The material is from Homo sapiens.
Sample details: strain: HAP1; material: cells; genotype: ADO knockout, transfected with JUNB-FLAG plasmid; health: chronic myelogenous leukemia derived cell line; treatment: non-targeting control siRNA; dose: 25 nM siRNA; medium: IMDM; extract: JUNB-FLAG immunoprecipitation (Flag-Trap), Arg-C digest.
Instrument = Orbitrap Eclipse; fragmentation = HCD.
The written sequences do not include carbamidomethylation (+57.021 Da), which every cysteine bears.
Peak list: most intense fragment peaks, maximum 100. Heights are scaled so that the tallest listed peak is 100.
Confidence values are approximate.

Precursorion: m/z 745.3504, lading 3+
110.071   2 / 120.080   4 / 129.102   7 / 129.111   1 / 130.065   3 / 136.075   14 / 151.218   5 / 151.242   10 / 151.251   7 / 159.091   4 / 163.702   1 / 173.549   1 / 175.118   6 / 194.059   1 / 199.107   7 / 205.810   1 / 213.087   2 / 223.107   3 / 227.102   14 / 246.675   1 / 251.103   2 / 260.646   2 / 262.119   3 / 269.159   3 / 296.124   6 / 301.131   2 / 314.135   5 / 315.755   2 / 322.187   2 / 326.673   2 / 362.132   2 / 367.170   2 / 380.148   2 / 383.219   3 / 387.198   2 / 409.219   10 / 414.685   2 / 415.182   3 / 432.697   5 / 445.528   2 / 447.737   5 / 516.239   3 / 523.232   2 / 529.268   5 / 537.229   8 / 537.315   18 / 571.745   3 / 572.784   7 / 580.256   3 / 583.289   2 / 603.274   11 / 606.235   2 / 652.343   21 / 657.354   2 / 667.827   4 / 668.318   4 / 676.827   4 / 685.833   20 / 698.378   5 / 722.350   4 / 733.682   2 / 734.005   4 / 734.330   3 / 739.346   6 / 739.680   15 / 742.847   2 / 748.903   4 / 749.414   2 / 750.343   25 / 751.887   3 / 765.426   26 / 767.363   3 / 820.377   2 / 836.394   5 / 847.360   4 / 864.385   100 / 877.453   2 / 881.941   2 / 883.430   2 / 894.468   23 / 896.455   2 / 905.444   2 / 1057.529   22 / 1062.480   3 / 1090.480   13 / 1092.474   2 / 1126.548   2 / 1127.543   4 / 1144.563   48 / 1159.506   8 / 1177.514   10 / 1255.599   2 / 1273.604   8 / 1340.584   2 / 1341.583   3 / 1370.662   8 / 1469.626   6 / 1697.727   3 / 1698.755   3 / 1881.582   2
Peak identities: 175.118 -> y1, 322.187 -> y2, 409.219 -> y3, 537.315 -> y4, 269.159 -> y4 2+, 652.343 -> y5, 326.673 -> y5 2+, 765.426 -> y6, 383.219 -> y6 2+, 894.468 -> y7, 447.737 -> y7 2+, 1057.529 -> y8, 529.268 -> y8 2+, 1144.563 -> y9, 572.784 -> y9 2+, 1273.604 -> y10, 1370.662 -> y11, 685.833 -> y11 2+, 742.847 -> y12 2+, 387.198 -> b3, 516.239 -> b4, 603.274 -> b5, 750.343 -> b6, 864.385 -> b7, 432.697 -> b7 2+, 1090.480 -> b9, 1177.514 -> b10, 1340.584 -> b11, 1469.626 -> b12, 1697.727 -> b14, 260.646 -> y4-NH3 2+, 1126.548 -> y9-H2O, 1127.543 -> y9-NH3, 1255.599 -> y10-H2O, 676.827 -> y11-H2O 2+, 213.087 -> b2-H2O, 847.360 -> b7-NH3, 537.229 -> b9-NH3 2+, 1159.506 -> b10-H2O, 580.256 -> b10-H2O 2+, 722.350 -> a6, 836.394 -> a7, 1062.480 -> a9, 739.346 -> precursor-H2O 3+, 739.680 -> precursor-NH3 3+, 199.107 -> internal-PE-CO, 223.107 -> internal-SY-CO, 227.102 -> internal-PE, 251.103 -> internal-SY, 262.119 -> internal-FN, 296.124 -> internal-PES-H2O, 314.135 -> internal-PES, 362.132 -> internal-ESY-H2O, 380.148 -> internal-ESY, 120.080 -> imm(F), 136.075 -> imm(Y), 1341.583 -> b11 iso1
Rank 1: (+42.01)-STRESFNPESYELDKSFR, 0.99
Molecular formula: C97H144N26O35
Precursor error: +0.3 ppm
Share of listed intensity explained: 82%
Bond coverage: 15 of 17
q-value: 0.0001
Source protein: Selenide, water dikinase 1 (SEPHS1, P49903)
Species: Homo sapiens
Precursor neutral mass: 2233.029 Da
Stretches of unproven order: S1-R3